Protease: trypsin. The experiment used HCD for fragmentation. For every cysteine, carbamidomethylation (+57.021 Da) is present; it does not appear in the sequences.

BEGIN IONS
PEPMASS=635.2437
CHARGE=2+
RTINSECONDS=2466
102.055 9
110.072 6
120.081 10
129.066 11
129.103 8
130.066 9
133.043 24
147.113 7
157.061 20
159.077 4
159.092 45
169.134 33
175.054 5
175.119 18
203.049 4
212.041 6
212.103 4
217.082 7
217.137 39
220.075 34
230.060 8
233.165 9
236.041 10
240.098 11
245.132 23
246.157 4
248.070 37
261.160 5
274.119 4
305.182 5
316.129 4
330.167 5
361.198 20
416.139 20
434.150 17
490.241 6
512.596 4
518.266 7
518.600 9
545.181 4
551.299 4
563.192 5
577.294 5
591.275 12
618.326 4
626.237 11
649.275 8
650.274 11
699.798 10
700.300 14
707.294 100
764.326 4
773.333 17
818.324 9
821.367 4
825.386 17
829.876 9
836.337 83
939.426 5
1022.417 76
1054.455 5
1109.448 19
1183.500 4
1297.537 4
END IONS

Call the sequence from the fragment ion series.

The 2+ precursor at m/z 635.2437 corresponds to a neutral mass of 1268.473 Da.

y ions: C-terminus first, starting mass water plus a proton (19.018):
y1 175.119: +156.101 = R
y2 361.198: +186.079 = W
y3 490.241: +129.043 = E
y4 650.274: +160.033 = C(+57.02)
y5 707.294: +57.020 = G
y6 836.337: +129.043 = E
y7 1022.417: +186.080 = W
y8 1109.448: +87.031 = S
From: last y ion; to: whole peptide (MH+); difference: 160.03 = C(+57.02)

b ladder (N-terminus first), start = proton (1.007):
b2 248.070: +247.063 = perhaps C(+57.02) + S (order unknown)
b3 434.150: +186.080 = W
b4 563.192: +129.042 = E

Match = CSWEGCEWR, mass (calc.) = 1268.470 Da.

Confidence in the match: 99%
Matched peaks:
imm(E) 102.06
a1 133.04
imm(W) 159.09
y1 175.12
a2 220.08
b2-H2O 230.06
b2 248.07
internal SW 274.12
internal WE 316.13
y2 361.20
b3-H2O 416.14
b3 434.15
y3 490.24
b4-H2O 545.18
b4 563.19
p-H2O 2+ 626.24
y4 650.27
y5 707.29
y6-H2O 818.32
y6 836.34
y7 1022.42
y8 1109.45